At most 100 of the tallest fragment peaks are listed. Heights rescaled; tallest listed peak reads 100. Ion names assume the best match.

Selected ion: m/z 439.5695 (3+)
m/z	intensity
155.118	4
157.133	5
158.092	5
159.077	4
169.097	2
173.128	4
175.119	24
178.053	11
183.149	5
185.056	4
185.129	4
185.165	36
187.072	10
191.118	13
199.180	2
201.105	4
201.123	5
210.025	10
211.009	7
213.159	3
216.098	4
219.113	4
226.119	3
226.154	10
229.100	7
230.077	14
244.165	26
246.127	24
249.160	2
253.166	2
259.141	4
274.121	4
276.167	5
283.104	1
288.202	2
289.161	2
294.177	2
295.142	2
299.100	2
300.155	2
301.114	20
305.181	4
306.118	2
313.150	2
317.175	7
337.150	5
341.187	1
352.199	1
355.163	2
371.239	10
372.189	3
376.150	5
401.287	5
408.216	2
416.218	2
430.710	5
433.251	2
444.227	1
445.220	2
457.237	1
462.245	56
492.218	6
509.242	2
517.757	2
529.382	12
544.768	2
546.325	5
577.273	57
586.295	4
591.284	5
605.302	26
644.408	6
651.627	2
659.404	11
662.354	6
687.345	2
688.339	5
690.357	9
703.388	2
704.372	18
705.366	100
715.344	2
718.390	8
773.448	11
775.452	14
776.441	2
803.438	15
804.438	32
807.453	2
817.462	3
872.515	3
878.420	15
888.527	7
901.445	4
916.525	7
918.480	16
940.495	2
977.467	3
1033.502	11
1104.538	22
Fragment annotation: 175.119: y_1+ | 276.167: y_2+ | 462.245: y_3+ | 577.273: y_4+ | 705.366: y_5+ | 804.438: y_6+ | 918.480: y_7+ | 1033.502: y_8+ | 1104.538: y_9+ | 213.159: b_2+ | 158.092: y_1-NH3+ | 259.141: y_2-NH3+ | 445.220: y_3-NH3+ | 688.339: y_5-NH3+ | 901.445: y_7-NH3+ | 185.165: a_2+ | 157.133: int. IA-CO | 159.077: int. AD-CO | 185.129: int. IA | 187.072: int. AD | 230.077: int. DN | 300.155: int. IAD | 301.114: int. ADN | 457.237: int. DNVK
Hits: {"VIADNVKDWTR": 0.99}
PTMs: none
Molecular formula: C58H93N17O18
Calculated mass: 1315.6884 Da
Error: -1.3 ppm
Intensity explained: 50%
Bond coverage: 9 of 10

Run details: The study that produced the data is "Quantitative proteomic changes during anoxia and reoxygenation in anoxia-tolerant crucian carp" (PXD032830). Experimental condition: organism: Carassius carassius. The digesting enzyme was trypsin. What were the spectra measured on? Q Exactive.